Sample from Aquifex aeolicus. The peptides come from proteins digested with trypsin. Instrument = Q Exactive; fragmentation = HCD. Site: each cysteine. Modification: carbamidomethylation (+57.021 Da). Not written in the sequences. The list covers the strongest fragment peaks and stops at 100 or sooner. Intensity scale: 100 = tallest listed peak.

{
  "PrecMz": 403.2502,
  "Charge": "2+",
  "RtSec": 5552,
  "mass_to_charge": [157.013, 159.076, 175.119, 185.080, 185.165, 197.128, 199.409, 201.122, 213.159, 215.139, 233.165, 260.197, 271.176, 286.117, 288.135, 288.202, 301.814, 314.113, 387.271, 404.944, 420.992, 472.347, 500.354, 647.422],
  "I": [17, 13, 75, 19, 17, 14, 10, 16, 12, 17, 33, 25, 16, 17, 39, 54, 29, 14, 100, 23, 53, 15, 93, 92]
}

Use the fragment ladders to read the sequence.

The precursor at m/z 403.2502, charge 2+, has a neutral mass of 804.486 Da.

y ions in order from the C-terminus, measured from water plus a proton (19.018):
y1 175.119: +156.101 = R
y2 288.202: +113.083 = L/I
y3 387.271: +99.069 = V
y4 500.354: +113.083 = L/I
y5 647.422: +147.068 = F
Last y -> MH+ (whole peptide): 158.07 = possibly A + S, or G + T (order not shown)

The steps fix [158.07]FLVLR, where a mass stands for residues that they leave open. L stands for leucine or isoleucine, which have the same mass.

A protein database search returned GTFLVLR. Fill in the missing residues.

Gap 158.07 -> GT (158.069)
Total: 804.486 Da calculated, 804.486 Da from the precursor.

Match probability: 99%
Peak annotations: 175.119 = y1; 288.202 = y2; 387.271 = y3; 500.354 = y4; 647.422 = y5; 159.076 = b2; 271.176 = y2-NH3; 288.135 = b3-H2O; 185.165 = int LV-CO; 213.159 = int LV